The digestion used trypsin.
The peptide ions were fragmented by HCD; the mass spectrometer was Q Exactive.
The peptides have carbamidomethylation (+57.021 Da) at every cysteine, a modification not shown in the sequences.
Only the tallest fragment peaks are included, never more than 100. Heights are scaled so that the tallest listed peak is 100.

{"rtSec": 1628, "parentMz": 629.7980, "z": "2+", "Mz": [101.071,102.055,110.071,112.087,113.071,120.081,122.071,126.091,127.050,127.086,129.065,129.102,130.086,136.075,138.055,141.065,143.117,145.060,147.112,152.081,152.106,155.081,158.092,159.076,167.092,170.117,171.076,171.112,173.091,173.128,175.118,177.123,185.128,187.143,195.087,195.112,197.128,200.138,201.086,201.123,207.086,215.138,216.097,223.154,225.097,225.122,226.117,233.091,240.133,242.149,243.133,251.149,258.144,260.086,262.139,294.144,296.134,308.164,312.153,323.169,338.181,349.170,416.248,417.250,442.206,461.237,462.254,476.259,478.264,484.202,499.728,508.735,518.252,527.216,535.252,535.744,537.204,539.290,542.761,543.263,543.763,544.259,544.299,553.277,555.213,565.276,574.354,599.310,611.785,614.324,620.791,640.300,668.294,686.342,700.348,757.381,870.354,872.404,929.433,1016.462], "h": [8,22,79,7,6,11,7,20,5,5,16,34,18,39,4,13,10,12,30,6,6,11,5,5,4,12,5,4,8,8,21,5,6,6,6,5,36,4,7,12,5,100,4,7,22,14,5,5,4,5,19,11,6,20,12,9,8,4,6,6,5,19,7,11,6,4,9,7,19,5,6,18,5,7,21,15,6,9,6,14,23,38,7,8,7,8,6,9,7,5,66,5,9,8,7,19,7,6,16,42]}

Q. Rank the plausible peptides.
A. ELSGDASHLSDK 99%

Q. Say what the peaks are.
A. [(147.112, "y1 +K"), (262.139, "y2 +D"), (349.170, "y3 +S"), (462.254, "y4 +L"), (599.310, "y5 +H"), (686.342, "y6 +S"), (757.381, "y7 +A"), (872.404, "y8 +D"), (929.433, "y9 +G"), (1016.462, "y10 +S"), (508.735, "y10++"), (565.276, "y11++ +L"), (243.133, "b2 +EL"), (129.102, "y1-H2O"), (130.086, "y1-NH3"), (499.728, "y10-H2O++"), (225.122, "b2-H2O"), (312.153, "b3-H2O"), (484.202, "b5-H2O"), (102.055, "a1"), (215.138, "a2"), (620.791, "p-H2O++"), (127.050, "int(SG-H2O)"), (141.065, "int(AS-H2O)"), (145.060, "int(SG)"), (159.076, "int(AS)"), (173.128, "int(LS-CO)"), (201.123, "int(LS)"), (207.086, "int(SH-H2O)"), (223.154, "int(HL-CO)"), (225.097, "int(SH)"), (240.133, "int(LSG-H2O)"), (251.149, "int(HL)"), (258.144, "int(LSG)"), (260.086, "int(SGD)"), (296.134, "int(ASH)"), (338.181, "int(SHL)"), (110.071, "imm. H")]

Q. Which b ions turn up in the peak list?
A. b2.

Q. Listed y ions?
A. y1, y2, y3, y4, y5, y6, y7, y8, y9, y10 and y11.

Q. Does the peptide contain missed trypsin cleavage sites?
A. No missed cleavages.

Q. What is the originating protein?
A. Phosphoglycerate mutase family protein (Bm6322, A0A4E9FJB8), residues 201 to 212.